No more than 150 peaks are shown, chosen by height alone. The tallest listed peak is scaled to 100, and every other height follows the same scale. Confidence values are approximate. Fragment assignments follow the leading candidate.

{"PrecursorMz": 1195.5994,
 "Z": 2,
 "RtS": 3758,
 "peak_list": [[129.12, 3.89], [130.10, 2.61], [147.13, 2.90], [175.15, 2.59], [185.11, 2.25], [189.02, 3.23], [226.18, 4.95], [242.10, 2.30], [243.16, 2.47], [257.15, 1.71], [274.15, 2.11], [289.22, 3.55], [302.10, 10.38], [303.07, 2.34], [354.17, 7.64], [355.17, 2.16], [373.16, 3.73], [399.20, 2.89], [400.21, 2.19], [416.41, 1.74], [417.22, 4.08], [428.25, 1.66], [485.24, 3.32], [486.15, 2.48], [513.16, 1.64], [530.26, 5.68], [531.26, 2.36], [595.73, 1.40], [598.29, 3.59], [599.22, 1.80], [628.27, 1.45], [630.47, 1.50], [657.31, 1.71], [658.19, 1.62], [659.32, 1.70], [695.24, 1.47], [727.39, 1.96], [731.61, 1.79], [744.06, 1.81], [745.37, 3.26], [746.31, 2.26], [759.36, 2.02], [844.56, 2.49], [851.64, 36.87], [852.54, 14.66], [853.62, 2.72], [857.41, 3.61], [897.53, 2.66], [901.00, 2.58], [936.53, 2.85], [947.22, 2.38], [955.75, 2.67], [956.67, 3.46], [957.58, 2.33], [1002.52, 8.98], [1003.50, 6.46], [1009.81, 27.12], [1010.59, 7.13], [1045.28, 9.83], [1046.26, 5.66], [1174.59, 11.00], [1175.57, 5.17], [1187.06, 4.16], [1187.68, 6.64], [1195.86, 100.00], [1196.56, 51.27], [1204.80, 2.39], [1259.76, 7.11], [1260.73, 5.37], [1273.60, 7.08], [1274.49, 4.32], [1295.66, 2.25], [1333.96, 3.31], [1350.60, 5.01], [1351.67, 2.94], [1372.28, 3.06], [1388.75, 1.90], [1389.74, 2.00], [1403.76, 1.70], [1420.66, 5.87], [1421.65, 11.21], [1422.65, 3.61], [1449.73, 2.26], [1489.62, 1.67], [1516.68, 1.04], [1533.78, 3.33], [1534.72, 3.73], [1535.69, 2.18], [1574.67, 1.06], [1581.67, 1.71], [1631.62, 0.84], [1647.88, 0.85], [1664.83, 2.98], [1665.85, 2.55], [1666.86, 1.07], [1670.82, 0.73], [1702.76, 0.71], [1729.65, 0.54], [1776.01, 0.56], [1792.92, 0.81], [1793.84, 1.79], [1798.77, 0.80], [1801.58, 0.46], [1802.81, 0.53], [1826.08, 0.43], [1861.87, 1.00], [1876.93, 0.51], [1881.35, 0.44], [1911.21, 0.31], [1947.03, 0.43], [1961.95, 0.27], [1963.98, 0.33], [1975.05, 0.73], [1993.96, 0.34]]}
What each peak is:
147.13: y1
289.22: y3
417.22: y4
530.26: y5
759.36: y7
1002.52: y9
1174.59: y11
1420.66: y13
1533.78: y14
1664.83: y15
1792.92: y16
1009.81: y18++
1045.28: y19++
189.02: b2
302.10: b3
373.16: b4
598.29: b6
857.41: b8
1388.75: b13
1631.62: b15
129.12: y1-H2O
399.20: y4-H2O
897.53: y8-H2O
1516.68: y14-NH3
274.15: a3
531.26: y5 iso1
599.22: b6 iso1
1003.50: y9 iso1
1175.57: y11 iso1
1389.74: b13 iso1
1534.72: y14 iso1
1665.85: y15 iso1
Match: MGIAPQQMLFVGDSRNDIQAAK
Chance of being right: 0.99
Chemical formula: C102H168N30O32S2; Intensity explained: 28%; Cleavages seen: 14 of 21; Order not fixed by the main ion series: M1-G2, P5-Q6, F10-V11, G12-D13, S14-R15, N16-D17

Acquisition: Digestion of the proteins employed trypsin. Data were collected with HCD fragmentation on Orbitrap Fusion. The fragment scans are low resolution (about ±0.5 m/z).